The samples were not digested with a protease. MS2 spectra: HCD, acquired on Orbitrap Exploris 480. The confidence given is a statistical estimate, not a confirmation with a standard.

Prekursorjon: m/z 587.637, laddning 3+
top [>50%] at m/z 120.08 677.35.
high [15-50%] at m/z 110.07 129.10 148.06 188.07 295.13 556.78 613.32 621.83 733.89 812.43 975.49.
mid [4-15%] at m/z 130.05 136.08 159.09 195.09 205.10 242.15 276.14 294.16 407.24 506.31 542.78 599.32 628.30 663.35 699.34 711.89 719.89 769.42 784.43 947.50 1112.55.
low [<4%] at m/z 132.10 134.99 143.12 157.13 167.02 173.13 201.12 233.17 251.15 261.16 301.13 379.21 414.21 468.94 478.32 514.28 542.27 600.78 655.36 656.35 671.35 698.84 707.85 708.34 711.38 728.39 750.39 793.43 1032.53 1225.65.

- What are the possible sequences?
  1) AREAEAAIYHLQLFE (very high)

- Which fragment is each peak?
  148.06 is y1, 295.13 is y2, 628.30 is b6, 699.34 is b7, 812.43 is b8, 975.49 is b9, 1112.55 is b10, 556.78 is b10²⁺, 613.32 is b11²⁺, 677.35 is b12²⁺, 733.89 is b13²⁺, 130.05 is y1-H2O, 784.43 is a8, 947.50 is a9, 233.17 is int LF-CO, 242.15 is int LQ, 251.15 is int HL, 261.16 is int LF, 301.13 is int YH, 414.21 is int IYH, 542.27 is int YHLQ, 110.07 is imm. H, 120.08 is imm. F, 136.08 is imm. Y

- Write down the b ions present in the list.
  b6, b7, b8, b9, b10, b11, b12 and b13.

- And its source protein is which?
  Pyruvate kinase PKM (PKM, P14618, Homo sapiens), residues 382 to 396.